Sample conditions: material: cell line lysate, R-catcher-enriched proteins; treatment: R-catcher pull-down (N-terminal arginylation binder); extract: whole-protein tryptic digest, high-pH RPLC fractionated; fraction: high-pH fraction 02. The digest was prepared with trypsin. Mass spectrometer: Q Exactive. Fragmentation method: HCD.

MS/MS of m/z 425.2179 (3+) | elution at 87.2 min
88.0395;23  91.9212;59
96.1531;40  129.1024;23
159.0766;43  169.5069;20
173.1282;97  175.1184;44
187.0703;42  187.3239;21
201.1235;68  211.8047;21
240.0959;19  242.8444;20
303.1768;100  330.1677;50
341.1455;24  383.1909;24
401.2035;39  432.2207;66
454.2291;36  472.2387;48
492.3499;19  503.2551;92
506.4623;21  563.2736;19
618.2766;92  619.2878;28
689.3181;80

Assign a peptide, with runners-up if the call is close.
* SLEAAIADAEQR (0.99)

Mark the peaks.
303.1768: y(2); 173.1282: a(2); 503.2551: y(4); 618.2766: y(5); 689.3181: y(6); 201.1235: b(2); 432.2207: y(3); 330.1677: b(3); 472.2387: b(5); 175.1184: y(1); 159.0766: AD-CO internal; 187.0703: AD internal; 401.2035: b(4); 454.2291: b(5)-H2O; 383.1909: b(4)-H2O; 88.0395: immonium D

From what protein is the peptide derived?
Keratin, type II cytoskeletal 8 (KRT8, P05787), residues 330 to 341.

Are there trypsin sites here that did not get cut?
No site was missed.

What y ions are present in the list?
y1, y2, y3, y4, y5 and y6.